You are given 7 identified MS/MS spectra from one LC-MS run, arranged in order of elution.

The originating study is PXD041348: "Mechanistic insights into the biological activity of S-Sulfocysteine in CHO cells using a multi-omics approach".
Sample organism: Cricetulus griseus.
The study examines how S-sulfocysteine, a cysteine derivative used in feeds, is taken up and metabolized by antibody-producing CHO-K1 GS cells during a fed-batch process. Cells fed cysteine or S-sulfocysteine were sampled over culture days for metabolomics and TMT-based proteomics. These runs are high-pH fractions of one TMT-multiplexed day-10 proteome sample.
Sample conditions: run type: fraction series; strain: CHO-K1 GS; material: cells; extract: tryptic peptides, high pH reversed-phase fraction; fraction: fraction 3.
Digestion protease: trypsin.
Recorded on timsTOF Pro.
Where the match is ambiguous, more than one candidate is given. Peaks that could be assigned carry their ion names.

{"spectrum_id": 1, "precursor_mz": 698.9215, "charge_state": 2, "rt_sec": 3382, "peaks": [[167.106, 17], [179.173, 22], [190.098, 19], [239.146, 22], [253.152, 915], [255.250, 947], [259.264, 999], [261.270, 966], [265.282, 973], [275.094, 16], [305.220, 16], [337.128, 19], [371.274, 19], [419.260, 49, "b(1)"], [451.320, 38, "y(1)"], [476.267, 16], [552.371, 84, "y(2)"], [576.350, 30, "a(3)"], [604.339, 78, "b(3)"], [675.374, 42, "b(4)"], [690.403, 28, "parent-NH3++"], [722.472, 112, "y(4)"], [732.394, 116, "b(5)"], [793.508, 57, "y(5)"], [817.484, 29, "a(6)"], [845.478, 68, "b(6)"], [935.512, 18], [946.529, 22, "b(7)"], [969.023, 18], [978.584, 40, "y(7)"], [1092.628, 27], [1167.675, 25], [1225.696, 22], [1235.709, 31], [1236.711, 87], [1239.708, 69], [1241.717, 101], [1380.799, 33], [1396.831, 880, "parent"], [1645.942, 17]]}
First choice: (tmtpro)-NGQAGITK(tmtpro) - probable, 90%
Modifications: a TMTpro tag on the N-terminus and a TMTpro tag on K8
Error: -3.3 ppm
Cleavages seen: 6 of 7
From protein: Structural maintenance of chromosomes protein (Smc2, A0A9J7JAN7)
Measured neutral mass: 1395.828 Da
Residues the ladder does not order: G2-Q3

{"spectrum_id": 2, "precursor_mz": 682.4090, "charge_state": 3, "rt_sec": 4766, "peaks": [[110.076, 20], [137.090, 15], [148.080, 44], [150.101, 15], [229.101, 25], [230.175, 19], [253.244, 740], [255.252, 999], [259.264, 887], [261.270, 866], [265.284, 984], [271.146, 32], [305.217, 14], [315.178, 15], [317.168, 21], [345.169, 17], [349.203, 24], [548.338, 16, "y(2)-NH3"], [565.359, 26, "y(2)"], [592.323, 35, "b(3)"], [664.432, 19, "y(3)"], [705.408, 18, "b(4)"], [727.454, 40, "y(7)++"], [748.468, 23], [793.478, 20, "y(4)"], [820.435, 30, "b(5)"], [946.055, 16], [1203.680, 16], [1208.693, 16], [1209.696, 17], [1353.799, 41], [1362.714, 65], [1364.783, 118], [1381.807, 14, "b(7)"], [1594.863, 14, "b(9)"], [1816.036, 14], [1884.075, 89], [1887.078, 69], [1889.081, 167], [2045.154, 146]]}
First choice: (tmtpro)-TADLDK(tmtpro)EVNK(tmtpro) - probable, 90%
Modifications: a TMTpro tag on the N-terminus, a TMTpro tag on K6 and a TMTpro tag on K10
Error: +3.2 ppm
Cleavages seen: 7 of 9
Measured neutral mass: 2044.205 Da
Residues the ladder does not order: T1-D3

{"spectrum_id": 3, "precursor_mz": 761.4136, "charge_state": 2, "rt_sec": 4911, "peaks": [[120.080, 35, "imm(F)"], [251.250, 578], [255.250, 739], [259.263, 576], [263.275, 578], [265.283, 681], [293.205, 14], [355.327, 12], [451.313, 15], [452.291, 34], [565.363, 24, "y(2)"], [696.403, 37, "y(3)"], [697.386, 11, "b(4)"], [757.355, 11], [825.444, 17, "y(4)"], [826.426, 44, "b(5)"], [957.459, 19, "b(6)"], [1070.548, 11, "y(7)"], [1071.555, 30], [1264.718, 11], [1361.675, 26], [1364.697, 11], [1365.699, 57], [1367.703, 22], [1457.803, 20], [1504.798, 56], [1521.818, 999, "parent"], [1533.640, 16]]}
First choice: (tmtpro)-FGTSEMNK(tmtpro) - probable, 90%
Modifications: a TMTpro tag on the N-terminus and a TMTpro tag on K8
Error: -1.8 ppm
Cleavages seen: 4 of 7
Measured neutral mass: 1520.813 Da
Residues the ladder does not order: G2-S4, N7-K8

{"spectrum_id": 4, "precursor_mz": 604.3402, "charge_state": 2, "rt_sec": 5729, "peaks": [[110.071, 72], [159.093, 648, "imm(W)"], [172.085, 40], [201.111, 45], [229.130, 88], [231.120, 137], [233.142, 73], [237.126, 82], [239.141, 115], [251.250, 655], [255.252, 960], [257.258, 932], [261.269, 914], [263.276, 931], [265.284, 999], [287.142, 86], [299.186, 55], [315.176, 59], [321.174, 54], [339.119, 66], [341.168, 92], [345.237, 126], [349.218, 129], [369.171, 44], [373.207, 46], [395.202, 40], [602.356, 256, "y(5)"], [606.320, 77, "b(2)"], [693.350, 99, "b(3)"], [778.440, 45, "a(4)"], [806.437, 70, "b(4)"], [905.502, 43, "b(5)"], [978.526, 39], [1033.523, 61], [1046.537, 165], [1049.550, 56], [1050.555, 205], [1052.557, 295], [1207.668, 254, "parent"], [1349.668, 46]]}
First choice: (tmtpro)-WDSLVQR - probable, 90%
Modifications: a TMTpro tag on the N-terminus
Error: -1.9 ppm
Cleavages seen: 4 of 6
Measured neutral mass: 1206.666 Da
Residues the ladder does not order: W1-D2, Q6-R7

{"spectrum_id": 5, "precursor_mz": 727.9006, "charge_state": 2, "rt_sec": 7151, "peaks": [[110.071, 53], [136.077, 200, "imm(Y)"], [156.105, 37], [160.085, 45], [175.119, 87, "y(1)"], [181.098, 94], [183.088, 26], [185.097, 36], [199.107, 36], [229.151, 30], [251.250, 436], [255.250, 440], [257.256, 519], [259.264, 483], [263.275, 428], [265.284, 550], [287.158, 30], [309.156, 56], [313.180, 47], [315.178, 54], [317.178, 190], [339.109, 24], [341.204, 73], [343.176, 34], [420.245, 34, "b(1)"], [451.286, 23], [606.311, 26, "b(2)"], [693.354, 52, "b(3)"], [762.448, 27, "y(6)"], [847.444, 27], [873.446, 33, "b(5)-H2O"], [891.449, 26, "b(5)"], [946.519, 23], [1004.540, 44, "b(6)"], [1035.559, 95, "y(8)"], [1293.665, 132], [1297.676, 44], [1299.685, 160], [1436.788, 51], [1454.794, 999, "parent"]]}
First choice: (tmtpro)-DWSPTLYIR - probable, 90%
Modifications: a TMTpro tag on the N-terminus
Error: -1.6 ppm
Cleavages seen: 6 of 8
From protein: Glycerol-3-phosphate dehydrogenase (Gpd2, G3HT22)
Measured neutral mass: 1453.787 Da
Residues the ladder does not order: P4-T5, Y7-I8

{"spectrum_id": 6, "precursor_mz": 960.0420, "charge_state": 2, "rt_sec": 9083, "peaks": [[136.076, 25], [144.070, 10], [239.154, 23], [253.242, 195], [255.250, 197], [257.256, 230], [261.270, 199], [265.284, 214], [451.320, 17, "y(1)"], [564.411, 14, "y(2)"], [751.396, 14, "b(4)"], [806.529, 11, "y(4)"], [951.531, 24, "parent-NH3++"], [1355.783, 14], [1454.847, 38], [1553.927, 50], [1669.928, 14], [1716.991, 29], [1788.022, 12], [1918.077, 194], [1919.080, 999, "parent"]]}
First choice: (tmtpro)-SIMDNFTEIIK(tmtpro) - probable, 90%
Modifications: a TMTpro tag on the N-terminus and a TMTpro tag on K11
Error: -1.9 ppm
Cleavages seen: 4 of 10
Measured neutral mass: 1918.069 Da
Residues the ladder does not order: S1-D4, N5-T7, E8-I9

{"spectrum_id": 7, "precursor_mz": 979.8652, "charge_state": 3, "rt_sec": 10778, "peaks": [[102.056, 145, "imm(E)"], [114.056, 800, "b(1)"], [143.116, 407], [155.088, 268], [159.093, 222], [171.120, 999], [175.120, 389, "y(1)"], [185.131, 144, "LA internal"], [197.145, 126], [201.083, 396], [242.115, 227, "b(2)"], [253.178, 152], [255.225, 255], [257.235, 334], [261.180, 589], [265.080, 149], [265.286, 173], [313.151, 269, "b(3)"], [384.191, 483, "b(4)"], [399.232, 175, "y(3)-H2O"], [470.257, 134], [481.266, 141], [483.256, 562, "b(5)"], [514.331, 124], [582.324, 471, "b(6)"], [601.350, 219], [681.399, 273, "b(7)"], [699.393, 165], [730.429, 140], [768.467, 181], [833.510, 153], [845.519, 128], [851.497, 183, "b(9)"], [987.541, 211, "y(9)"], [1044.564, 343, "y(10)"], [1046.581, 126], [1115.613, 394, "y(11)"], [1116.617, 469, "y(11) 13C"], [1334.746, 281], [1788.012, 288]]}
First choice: (ac)-AQAAVVVAVAEVTQVLC(cam)AAGGSLELAELR - probable, 90%
Modifications: acetylation on the N-terminus and carbamidomethylation on C17
Error: +3.3 ppm
Cleavages seen: 12 of 28
From protein: Protein mono-ADP-ribosyltransferase PARP12 (Parp12, A0A8C2LU62)
Measured neutral mass: 2936.574 Da
Residues the ladder does not order: A8-V9, A10-A18, G21-L28